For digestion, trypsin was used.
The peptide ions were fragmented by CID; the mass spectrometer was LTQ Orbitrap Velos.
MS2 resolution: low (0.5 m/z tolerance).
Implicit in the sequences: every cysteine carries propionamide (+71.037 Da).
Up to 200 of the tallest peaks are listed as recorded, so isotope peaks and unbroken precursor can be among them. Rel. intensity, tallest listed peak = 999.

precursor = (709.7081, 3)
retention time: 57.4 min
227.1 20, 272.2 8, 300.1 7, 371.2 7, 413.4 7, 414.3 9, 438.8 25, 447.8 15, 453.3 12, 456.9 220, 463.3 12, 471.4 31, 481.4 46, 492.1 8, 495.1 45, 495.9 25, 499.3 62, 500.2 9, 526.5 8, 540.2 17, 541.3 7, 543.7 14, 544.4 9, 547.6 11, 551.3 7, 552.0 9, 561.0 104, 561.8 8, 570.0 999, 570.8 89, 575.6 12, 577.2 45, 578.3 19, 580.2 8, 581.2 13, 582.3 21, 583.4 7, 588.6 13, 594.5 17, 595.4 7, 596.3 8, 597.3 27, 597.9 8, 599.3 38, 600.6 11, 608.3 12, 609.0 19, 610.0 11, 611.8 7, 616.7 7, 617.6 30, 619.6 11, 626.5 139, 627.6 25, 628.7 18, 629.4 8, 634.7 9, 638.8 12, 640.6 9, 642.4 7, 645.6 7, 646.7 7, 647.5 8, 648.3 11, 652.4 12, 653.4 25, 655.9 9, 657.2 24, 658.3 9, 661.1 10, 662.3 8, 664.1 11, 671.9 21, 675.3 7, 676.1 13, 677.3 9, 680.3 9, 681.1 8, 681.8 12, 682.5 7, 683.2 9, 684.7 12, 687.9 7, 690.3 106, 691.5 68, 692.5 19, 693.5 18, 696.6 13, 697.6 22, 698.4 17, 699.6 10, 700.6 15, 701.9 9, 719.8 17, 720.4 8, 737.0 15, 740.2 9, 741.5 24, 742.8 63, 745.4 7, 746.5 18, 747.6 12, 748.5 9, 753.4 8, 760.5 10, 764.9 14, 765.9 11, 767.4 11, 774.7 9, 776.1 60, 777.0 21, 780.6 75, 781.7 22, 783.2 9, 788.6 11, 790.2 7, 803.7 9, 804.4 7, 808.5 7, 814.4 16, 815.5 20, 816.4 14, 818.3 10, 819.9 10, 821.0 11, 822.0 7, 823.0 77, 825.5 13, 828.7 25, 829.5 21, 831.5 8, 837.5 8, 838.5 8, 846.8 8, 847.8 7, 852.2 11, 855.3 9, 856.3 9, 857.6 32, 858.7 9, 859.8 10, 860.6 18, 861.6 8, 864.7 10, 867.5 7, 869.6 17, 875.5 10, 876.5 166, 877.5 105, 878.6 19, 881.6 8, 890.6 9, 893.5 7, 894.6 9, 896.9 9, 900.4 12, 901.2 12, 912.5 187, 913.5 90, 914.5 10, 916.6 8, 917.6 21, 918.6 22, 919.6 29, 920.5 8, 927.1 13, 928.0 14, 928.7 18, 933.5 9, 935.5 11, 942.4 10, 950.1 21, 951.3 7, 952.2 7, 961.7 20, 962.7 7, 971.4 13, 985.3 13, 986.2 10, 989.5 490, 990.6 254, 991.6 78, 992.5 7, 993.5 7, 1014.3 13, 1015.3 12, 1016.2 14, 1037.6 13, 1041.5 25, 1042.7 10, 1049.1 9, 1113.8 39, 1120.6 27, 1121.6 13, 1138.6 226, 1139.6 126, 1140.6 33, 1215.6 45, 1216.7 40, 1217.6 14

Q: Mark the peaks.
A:
m/z 471.4: y4
m/z 599.3: y5 +Q
m/z 912.5: y8 +PTD
m/z 456.9: y8 2+
m/z 1041.5: y9 +E
m/z 1138.6: y10 +P
m/z 570.0: y10 2+
m/z 626.5: y11 2+ +I
m/z 776.1: y13 2+ +IW
m/z 857.6: y14 2+ +Y
m/z 577.2: b5
m/z 690.3: b6 +I
m/z 876.5: b7 +W
m/z 438.8: b7 2+
m/z 989.5: b8 +I
m/z 1215.6: b10 +PE
m/z 582.3: y5-NH3
m/z 1120.6: y10-H2O
m/z 561.0: y10-H2O 2+
m/z 578.3: b5 isotope
m/z 583.4: y5-NH3 isotope
m/z 913.5: y8 isotope
m/z 990.6: b8 isotope
m/z 1042.7: y9 isotope
m/z 1121.6: y10-H2O isotope
m/z 1139.6: y10 isotope
m/z 1216.7: b10 isotope

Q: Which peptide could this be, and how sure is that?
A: DKVAYIWIPEPTDQPVQK, secure, 99%

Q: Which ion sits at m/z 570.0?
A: m/z 570.0, ion y10 2+, the last 10 residues (PEPTDQPVQK), charge 2+.

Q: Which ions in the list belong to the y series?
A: y4, y5, y8, y9, y10, y11, y13 and y14.

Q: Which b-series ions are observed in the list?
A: b5, b6, b7, b8 and b10.

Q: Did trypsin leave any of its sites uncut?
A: 1 found, after K2.